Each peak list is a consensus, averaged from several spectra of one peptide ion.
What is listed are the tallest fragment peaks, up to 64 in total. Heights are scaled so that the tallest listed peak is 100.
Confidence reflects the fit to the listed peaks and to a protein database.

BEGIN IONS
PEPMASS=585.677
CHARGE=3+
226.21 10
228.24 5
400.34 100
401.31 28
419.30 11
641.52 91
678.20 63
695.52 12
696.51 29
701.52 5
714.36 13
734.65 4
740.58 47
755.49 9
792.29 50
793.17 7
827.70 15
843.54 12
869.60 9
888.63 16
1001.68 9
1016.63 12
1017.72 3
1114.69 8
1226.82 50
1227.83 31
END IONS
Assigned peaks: 400.34 -> y3, 641.52 -> y5, 740.58 -> y6, 1226.82 -> y10, 678.20 -> y11 2+, 792.29 -> y13 2+, 827.70 -> y14 2+, 755.49 -> b7, 1114.69 -> b10
Putative peptide: TAVEKPELFVLKPQR, probability 99%
Calculated mass: 1754.0091 Da
Backbone bonds with an ion: 8 of 14

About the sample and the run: Sampled organism(s): Zea mays. Dissociation method: HCD. Low-resolution MS/MS; allow 0.5 m/z on fragment masses.